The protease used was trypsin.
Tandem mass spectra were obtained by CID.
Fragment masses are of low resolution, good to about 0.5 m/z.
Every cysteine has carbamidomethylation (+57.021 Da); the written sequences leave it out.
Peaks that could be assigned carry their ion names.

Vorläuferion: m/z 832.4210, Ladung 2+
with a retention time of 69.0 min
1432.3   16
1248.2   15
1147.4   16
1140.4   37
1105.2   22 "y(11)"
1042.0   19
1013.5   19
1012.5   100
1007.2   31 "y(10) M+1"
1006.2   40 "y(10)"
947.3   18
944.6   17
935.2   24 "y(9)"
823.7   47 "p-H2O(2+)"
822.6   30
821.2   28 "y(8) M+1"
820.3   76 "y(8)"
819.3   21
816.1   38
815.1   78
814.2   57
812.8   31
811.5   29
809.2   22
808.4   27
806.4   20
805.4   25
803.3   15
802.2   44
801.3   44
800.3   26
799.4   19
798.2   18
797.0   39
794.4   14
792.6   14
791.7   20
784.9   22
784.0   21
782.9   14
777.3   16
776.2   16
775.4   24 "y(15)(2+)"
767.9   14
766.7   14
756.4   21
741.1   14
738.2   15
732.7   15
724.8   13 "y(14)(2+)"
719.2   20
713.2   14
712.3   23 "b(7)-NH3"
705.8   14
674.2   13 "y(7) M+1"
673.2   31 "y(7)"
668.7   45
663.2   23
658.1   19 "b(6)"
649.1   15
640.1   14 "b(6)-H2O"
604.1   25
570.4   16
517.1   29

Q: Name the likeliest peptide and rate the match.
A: NTETLVADFGEAAIGR - 99%

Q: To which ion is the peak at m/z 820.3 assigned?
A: The annotation at m/z 820.3 is y(8), which stands for the last 8 residues (FGEAAIGR), charge 1+.